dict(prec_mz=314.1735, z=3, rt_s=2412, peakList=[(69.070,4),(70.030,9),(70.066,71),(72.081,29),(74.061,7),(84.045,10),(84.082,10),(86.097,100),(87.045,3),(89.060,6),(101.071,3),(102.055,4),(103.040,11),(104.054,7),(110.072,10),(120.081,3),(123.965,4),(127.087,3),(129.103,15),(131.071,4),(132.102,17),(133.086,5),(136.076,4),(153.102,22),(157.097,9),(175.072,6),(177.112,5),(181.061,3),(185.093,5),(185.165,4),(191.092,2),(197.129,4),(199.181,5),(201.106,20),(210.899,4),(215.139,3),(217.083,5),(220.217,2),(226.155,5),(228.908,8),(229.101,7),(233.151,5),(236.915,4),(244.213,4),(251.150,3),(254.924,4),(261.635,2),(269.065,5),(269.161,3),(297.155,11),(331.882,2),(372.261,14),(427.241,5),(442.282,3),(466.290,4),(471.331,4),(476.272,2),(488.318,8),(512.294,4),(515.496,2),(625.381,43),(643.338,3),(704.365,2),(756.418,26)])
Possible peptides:
  SPMHRVTL 0.99
Mods: none; Elemental formula: C40H69N13O11S; Precursor error: +2.8 ppm; Bond coverage: 6 of 7; Source protein: Focadhesin (FOCAD, Q5VW36); Species: Homo sapiens
Ion assignments:
70.07 → Imm-P
72.08 → Imm-V
74.06 → Imm-T
86.10 → Imm-L/I
104.05 → Imm-M
110.07 → Imm-H
132.10 → y_1
157.10 → a_2
185.09 → b_2
201.11 → int. PM-CO
215.14 → y_2-H2O
229.10 → int. PM
233.15 → y_2
427.24 → y_7²⁺
488.32 → y_4
625.38 → y_5
756.42 → y_6

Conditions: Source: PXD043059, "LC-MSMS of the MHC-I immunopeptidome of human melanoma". Sample source (organism): Homo sapiens. Conditions of this sample: extract: MHC class I immunoprecipitated peptides. A protease was not used on the sample before the peptides were measured. Instrument used: orbitrap.